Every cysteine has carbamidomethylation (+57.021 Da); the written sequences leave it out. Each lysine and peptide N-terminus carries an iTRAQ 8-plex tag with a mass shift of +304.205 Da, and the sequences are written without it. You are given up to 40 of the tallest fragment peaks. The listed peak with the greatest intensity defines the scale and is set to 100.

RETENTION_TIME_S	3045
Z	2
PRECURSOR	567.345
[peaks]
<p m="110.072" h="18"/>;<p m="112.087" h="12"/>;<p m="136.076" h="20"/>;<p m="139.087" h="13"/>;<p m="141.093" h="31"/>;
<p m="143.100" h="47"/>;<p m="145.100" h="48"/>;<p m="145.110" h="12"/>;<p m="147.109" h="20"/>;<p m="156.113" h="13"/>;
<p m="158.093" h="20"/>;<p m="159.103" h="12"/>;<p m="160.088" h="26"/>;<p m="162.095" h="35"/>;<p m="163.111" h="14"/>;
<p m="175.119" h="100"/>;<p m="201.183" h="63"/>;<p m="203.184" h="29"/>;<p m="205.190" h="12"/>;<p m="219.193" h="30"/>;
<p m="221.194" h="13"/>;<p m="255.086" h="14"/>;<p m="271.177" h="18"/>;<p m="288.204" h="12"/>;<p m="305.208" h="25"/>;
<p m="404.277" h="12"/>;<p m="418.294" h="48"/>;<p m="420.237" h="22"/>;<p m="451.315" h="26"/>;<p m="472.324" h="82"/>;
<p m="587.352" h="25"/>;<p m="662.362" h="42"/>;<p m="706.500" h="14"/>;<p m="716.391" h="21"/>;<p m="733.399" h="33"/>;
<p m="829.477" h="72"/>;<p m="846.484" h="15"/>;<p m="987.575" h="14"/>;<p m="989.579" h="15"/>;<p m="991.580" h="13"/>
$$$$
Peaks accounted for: 175.119 = y1, 472.324 = y4, 418.294 = b1, 662.362 = b3, 733.399 = b4, 587.352 = y5, 716.391 = y6, 158.093 = y1-NH3, 271.177 = y2-NH3, 846.484 = b5, 112.087 = imm. R-NH3, 288.204 = y2
Potential peptides:
1) LEDALLR (99%)
Mods: only the fixed ones
Bond coverage: 6 of 6
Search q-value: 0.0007
Protein match: Synemin (SYNM, O15061)
Organism: Homo sapiens
Measured neutral mass: 1132.675 Da

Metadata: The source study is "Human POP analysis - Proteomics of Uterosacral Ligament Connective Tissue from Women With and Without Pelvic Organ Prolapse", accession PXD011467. The sample under study is from Homo sapiens. The study looks for proteins that differ in uterosacral ligament connective tissue between women with pelvic organ prolapse and control women. Tissue from four prolapse patients and four controls was labelled with iTRAQ, and the labelled samples were pooled and analysed together; candidates were checked by western blot. Recorded for this sample: material: uterosacral ligament connective tissue. Protease used: trypsin. The spectra were recorded on Q Exactive.